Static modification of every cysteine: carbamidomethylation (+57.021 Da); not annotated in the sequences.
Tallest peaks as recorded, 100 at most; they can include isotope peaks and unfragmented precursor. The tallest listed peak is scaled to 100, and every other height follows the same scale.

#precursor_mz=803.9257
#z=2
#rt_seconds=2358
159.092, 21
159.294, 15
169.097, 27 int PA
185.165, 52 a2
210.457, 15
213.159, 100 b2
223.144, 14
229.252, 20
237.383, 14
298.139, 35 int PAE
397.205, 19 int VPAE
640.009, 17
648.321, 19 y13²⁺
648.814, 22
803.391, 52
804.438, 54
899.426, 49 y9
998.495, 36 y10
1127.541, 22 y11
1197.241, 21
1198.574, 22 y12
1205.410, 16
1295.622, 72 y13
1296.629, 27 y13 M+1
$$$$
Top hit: LVVPAEVGGFEGAFSK
How sure: 0.90
Modifications: none | Theoretical neutral mass: 1605.8403 Da | Error: -2.1 ppm | Explained intensity: 63% | Bond coverage: 6 of 15 | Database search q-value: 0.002 | Precursor neutral mass: 1605.837 Da

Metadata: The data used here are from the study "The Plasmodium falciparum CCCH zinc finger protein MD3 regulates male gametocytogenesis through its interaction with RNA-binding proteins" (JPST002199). Sample details: organism: Plasmodium falciparum. Protein digestion was performed with trypsin. Peptide fragmentation: HCD.